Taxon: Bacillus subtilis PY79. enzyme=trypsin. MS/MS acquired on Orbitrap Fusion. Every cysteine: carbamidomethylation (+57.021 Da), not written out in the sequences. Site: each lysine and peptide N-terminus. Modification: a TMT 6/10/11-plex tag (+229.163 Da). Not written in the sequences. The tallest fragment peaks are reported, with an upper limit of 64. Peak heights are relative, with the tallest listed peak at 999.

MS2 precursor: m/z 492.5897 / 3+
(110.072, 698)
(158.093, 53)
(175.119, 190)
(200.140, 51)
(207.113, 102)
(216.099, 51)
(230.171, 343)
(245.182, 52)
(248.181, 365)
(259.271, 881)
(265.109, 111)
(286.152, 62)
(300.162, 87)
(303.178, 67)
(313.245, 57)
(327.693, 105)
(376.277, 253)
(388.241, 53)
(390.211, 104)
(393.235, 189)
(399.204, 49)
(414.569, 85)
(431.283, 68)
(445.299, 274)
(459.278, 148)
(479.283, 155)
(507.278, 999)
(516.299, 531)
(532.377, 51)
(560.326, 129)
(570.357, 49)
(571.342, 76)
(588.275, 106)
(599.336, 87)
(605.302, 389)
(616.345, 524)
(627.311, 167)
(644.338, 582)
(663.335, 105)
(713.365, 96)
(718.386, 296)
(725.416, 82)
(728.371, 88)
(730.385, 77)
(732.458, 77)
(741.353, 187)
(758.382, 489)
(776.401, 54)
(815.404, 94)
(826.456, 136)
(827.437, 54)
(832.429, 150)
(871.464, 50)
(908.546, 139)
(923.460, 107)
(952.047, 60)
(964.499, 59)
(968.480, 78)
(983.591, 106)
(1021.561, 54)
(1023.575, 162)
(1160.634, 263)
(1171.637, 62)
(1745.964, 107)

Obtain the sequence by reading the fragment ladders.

A neutral mass of 1474.747 Da follows from the precursor at m/z 492.5897 with charge 3+.

y fragments, read from the C-terminus, starting with one water and one proton (19.018):
y1 175.119: +156.101 = R
y2 303.178: +128.059 = Q
y3 390.211: +87.033 = S
y5 605.302: +215.091 = a gap consistent with N + T, or Q + S
y6 718.386: +113.084 = L/I
y7 832.429: +114.043 = N
From the final y ion to the whole peptide (MH+): 643.33 = a gap of unknown composition

b ladder (N-terminus first), start = proton (1.007):
b1 393.235: +392.228 = Y with the terminal +229.16
b2 507.278: +114.043 = N
b3 644.338: +137.060 = H
b4 758.382: +114.044 = N
b5 871.464: +113.082 = L/I

Reading, N- to C-terminus: YNHNL{215.091}SQR (unresolved stretches are given as masses). Leu and Ile weigh the same, so both are written L.

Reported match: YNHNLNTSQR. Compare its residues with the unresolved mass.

NT accounts for the 215.091 gap (calc. 215.091).
The peptide's calculated mass is 1474.748 Da.

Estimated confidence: near certain
Peak identities: 110.072 [imm H]; 158.093 [y1-NH3]; 175.119 [y1]; 216.099 [internal-NT]; 230.171 [cleaved tag]; 286.152 [y2-NH3]; 303.178 [y2]; 390.211 [y3]; 393.235 [b1]; 479.283 [a2]; 507.278 [b2]; 588.275 [y5-NH3]; 605.302 [y5]; 616.345 [a3]; 627.311 [b3-NH3]; 644.338 [b3]; 718.386 [y6]; 730.385 [a4]; 741.353 [b4-NH3]; 758.382 [b4]; 815.404 [y7-NH3]; 832.429 [y7]; 871.464 [b5]; 968.480 [b6-NH3]